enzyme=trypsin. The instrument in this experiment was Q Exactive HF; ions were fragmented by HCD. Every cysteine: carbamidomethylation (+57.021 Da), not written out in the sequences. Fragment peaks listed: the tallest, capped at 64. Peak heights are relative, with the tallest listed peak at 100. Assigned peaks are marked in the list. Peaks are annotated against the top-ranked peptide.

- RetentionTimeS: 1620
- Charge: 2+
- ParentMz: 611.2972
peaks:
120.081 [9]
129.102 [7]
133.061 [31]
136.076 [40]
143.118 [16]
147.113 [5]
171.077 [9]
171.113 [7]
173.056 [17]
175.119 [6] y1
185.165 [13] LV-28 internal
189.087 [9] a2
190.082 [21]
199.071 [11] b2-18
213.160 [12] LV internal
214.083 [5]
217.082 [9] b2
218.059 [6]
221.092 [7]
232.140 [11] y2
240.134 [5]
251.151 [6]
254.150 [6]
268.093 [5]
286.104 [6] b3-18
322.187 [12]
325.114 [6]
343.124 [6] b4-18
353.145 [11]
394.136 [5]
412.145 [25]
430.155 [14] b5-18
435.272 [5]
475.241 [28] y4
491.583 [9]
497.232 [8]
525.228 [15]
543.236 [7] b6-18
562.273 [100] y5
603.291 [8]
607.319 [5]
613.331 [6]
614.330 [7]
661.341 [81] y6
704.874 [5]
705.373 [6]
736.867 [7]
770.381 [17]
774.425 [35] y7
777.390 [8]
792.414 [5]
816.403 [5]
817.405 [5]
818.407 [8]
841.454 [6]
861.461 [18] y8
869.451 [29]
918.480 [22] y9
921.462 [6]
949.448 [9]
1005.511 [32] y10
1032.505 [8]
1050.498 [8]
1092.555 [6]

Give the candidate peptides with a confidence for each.
#1 ESSGSLVSGWGR - confident